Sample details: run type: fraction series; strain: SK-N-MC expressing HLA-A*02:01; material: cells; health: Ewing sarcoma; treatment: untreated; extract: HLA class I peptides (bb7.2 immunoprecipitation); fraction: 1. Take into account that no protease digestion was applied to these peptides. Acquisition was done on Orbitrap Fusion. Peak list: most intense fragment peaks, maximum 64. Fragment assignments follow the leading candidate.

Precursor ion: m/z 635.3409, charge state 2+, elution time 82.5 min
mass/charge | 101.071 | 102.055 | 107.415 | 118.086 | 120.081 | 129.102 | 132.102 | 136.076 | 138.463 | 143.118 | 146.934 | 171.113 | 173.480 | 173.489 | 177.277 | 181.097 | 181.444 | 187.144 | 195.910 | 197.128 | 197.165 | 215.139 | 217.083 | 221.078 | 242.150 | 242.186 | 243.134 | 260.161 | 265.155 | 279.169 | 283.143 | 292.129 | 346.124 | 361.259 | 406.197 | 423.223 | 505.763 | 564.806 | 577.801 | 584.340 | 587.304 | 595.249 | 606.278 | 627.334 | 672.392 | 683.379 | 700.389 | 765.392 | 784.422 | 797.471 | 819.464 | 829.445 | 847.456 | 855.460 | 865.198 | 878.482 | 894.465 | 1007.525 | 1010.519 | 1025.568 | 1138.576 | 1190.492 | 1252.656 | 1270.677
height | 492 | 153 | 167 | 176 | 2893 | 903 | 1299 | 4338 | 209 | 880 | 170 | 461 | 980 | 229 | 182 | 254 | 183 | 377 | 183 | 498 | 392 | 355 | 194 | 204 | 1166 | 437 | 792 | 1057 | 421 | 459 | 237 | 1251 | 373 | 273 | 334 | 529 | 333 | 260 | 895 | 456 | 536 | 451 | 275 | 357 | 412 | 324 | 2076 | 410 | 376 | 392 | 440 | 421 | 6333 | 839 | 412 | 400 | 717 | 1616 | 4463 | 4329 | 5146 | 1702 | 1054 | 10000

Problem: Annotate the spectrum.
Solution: 132.102 (y1); 260.161 (y2); 423.223 (y3); 683.379 (y5); 242.186 (b2); 587.304 (b5); 700.389 (b6); 847.456 (b7); 1010.519 (b8); 505.763 (b8^2); 1138.576 (b9); 242.150 (y2-H2O); 243.134 (y2-NH3); 406.197 (y3-NH3); 829.445 (b7-H2O); 672.392 (a6); 819.464 (a7); 217.083 (internal-SE); 292.129 (internal-YQ); 346.124 (internal-SEE); 101.071 (imm Q); 102.055 (imm E); 120.081 (imm F); 136.076 (imm Y)

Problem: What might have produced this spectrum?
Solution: {"KLSEELFYQI": 0.99}

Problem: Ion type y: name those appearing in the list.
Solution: y1, y2, y3 and y5.

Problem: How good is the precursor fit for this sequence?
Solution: Expected m/z 635.3399; deviation +1.6 ppm.

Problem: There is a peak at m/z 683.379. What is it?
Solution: mz=683.379; ion=y5; description=the last 5 residues (LFYQI), charge 1+

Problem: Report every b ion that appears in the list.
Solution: b2, b5, b6, b7, b8 and b9.